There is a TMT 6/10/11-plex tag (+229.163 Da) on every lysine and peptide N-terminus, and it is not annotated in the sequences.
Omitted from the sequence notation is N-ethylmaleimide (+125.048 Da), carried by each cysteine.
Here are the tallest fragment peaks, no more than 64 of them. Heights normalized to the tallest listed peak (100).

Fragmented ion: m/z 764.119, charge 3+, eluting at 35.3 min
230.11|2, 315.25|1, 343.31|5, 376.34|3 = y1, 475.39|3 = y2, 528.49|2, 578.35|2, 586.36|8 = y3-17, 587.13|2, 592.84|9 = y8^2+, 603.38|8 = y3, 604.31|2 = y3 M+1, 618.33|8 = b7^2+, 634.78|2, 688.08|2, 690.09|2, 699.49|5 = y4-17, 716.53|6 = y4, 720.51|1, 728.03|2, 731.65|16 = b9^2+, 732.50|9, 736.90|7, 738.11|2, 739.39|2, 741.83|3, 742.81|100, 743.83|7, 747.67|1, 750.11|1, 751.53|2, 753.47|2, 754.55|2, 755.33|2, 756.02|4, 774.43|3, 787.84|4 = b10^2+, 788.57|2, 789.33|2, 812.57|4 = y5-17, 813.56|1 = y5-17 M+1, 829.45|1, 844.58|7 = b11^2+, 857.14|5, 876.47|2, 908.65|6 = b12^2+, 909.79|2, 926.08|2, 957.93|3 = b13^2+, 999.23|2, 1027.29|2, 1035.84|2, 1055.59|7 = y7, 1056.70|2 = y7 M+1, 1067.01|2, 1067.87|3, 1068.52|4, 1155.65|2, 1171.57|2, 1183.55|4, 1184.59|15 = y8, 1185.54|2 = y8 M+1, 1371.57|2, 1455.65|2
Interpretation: TKM[Oxidation]PSSEPELIQVK
ID confidence: very strong, 99%
Modified residues: oxidation on M3
Chemical formula: C93[13C]12H179N20[15N]3O30S
Monoisotopic mass: 2289.3223 Da
Explained intensity: 36%
Bonds covered: 7 of 13
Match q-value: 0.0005
Source protein: Neutral amino acid transporter B(0) (Slc1a5, P51912)
Protein positions: 501-514
Neutral mass: 2289.335 Da

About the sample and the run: Organism(s): Mus musculus. Digestion protease: trypsin. Acquisition: CID on LTQ Orbitrap Velos. Fragment m/z values are accurate only to about 0.5.